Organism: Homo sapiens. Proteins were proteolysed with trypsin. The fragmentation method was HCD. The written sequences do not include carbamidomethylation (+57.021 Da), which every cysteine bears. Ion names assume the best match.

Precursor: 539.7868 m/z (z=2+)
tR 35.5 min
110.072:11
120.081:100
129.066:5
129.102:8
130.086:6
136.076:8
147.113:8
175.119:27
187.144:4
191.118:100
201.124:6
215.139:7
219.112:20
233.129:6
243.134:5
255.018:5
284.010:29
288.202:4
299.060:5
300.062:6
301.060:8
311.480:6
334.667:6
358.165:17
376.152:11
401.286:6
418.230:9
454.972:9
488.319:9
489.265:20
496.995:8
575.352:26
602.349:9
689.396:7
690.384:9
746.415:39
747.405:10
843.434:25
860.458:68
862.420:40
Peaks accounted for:
175.119 y1 +R
288.202 y2 +I
401.286 y3 +L
488.319 y4 +S
575.352 y5 +S
689.396 y6 +N
746.415 y7 +G
860.458 y8 +N
219.112 b2 +AF
843.434 y8-NH3
191.118 a2
201.124 int. SL
120.081 imm. F
Suggested sequence: AFNGNSSLIR
Assignment confidence: firm, 99%
Modifications: none
Formula: C46H75N15O15
Monoisotopic mass: 1077.5567 Da
Backbone bonds with an ion: 8 of 9
Source protein: Zinc finger protein 19 (ZNF19, P17023)
Position in protein: 197-206